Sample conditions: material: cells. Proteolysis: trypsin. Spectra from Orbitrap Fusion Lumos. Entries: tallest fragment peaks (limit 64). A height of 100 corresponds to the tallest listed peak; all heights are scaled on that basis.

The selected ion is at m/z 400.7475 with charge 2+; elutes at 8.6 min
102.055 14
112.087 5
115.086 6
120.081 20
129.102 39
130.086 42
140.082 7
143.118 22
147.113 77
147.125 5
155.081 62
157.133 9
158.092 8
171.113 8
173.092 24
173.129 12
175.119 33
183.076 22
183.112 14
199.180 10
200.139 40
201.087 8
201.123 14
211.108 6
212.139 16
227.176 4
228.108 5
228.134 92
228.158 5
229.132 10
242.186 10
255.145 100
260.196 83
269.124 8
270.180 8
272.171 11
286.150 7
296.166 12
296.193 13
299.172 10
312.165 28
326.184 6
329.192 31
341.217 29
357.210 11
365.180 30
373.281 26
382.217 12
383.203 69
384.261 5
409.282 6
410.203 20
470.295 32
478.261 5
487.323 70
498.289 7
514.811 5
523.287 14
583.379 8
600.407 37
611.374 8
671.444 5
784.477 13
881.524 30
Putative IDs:
1) EAINLLK	45%
2) EALNILK	45%
Precursor neutral mass: 799.480 Da
Fragment assignments for the leading candidate: 102.055 a1, 129.102 y1-H2O, 130.086 y1-NH3, 147.113 y1, 173.092 a2, 183.076 b2-H2O, 201.087 b2, 242.186 y2-H2O, 260.196 y2, 299.172 internal AIN, 341.217 internal INL, 373.281 y3, 410.203 b4-H2O, 470.295 y4-NH3, 487.323 y4, 523.287 b5-H2O, 583.379 y5-NH3, 600.407 y5, 671.444 y6